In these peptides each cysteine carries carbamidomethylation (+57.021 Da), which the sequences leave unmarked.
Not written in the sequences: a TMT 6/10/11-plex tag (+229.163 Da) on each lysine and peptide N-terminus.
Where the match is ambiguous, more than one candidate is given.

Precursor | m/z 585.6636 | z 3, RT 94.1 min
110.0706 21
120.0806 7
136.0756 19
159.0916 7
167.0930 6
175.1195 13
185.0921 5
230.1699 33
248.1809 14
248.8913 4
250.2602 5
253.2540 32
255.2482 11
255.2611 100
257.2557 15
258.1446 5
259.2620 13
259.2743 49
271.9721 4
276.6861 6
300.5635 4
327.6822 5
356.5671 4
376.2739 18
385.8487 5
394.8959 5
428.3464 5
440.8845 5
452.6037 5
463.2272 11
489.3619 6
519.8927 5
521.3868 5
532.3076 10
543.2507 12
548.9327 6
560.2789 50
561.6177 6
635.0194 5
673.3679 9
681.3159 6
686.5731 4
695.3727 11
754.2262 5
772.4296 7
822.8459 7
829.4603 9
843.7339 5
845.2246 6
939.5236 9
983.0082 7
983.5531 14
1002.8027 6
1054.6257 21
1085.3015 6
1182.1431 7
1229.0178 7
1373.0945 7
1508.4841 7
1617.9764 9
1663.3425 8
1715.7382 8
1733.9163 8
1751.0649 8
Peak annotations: 560.2789 is y5 | 230.1699 is intact tag | 136.0756 is imm Y | 983.5531 is b6 | 175.1195 is y1 | 543.2507 is y5-NH3 | 695.3727 is b3-NH3 | 463.2272 is y4 | 532.3076 is b2-NH3 | 673.3679 is y6 | 829.4603 is y8 | 772.4296 is y7 | 258.1446 is int. TGV
Sequences that fit: {"RYYITGVLPSNSR": 0.99}
Precursor mass error: +0.7 ppm; Cleavages seen: 6 of 12; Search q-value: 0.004; Protein: Uncharacterized protein (MGAL_10B079475, A0A8B6GZT6); Residues: 210-222

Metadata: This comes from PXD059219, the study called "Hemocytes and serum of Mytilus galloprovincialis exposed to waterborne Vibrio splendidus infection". The sample originates from Mytilus galloprovincialis. Experimental condition: run type: fraction series; material: hemocytes; tmt mix: 5 control and 5 Vibrio splendidus infected pools; fraction: high pH fraction 8. Peptides were produced with trypsin as the protease. Acquisition instrument: LTQ Orbitrap Elite.